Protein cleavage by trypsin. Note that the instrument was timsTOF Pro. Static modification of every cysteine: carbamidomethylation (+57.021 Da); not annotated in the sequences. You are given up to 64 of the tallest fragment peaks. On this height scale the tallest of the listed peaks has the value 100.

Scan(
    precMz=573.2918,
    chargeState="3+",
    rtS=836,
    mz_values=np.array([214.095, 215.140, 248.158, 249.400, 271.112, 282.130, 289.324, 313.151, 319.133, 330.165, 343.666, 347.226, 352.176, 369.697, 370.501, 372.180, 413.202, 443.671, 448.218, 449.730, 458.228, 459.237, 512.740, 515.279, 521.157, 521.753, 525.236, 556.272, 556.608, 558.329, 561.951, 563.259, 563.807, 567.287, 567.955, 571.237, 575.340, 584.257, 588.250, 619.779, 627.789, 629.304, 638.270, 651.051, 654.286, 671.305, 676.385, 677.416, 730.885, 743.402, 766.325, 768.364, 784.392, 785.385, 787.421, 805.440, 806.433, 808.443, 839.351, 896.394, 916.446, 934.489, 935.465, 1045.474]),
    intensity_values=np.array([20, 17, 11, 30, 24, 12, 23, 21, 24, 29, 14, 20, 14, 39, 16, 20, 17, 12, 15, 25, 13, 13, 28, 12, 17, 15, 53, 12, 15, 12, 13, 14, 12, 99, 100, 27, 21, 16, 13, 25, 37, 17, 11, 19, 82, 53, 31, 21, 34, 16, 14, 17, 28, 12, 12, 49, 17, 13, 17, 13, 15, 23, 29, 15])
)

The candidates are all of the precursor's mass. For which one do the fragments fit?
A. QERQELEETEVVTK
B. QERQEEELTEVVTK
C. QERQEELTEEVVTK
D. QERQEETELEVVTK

A (QERQELEETEVVTK).

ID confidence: 99%
Peaks accounted for: 248.158: y2 | 347.226: y3 | 575.340: y5 | 676.385: y6 | 805.440: y7 | 934.489: y8 | 730.885: y12++ | 671.305: b5 | 784.392: b6 | 521.753: b8++ | 215.140: y4-NH3++ | 787.421: y7-H2O | 916.446: y8-H2O | 515.279: y9-H2O++ | 525.236: b4-NH3 | 654.286: b5-NH3 | 896.394: b7-NH3 | 448.218: b7-H2O++ | 512.740: b8-H2O++ | 563.259: b9-H2O++ | 627.789: b10-H2O++ | 567.287: parent-H2O+++ | 330.165: internal-TEV